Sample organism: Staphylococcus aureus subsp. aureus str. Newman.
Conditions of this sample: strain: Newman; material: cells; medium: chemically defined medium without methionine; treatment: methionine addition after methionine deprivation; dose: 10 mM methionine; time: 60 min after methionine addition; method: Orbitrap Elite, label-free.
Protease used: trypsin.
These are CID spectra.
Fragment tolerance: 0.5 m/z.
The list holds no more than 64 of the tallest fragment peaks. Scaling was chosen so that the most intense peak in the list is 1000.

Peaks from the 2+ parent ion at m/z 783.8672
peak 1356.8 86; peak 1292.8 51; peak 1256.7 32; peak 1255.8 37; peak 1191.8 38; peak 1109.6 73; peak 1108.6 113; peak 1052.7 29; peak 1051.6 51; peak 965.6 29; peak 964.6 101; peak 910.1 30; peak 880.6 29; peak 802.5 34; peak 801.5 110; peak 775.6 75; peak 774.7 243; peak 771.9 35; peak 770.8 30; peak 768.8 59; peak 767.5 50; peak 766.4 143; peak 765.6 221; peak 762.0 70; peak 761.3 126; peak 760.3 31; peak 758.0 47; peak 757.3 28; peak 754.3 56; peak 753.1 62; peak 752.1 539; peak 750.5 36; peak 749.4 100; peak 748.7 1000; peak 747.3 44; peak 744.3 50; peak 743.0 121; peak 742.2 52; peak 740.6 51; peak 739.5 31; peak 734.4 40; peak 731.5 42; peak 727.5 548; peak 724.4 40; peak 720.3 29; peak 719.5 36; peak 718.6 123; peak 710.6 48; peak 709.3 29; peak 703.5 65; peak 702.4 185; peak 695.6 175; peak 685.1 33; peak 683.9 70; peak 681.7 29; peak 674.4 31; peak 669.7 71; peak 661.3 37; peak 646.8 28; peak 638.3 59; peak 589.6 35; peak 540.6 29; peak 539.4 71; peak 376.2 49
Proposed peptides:
1. IPTM[Oxidation]GSYVYYSNR, probability 0.99
Chemical formula: C70H103N17O22S
Theoretical neutral mass: 1565.7184 Da
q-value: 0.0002
Residues whose order the peaks leave open: S11-R13
Fragment assignments: 727.5 = y12++, 702.4 = y5, 718.6 = y12-H2O++, 1108.6 = y9, 801.5 = y6, 964.6 = y7, 1356.8 = y11, 1109.6 = y9 M+1, 539.4 = y4, 703.5 = y5 M+1, 1051.6 = y8, 376.2 = y3, 1191.8 = b10, 1255.8 = y10, 802.5 = y6 M+1, 1256.7 = y10 M+1, 1052.7 = y8 M+1, 965.6 = y7 M+1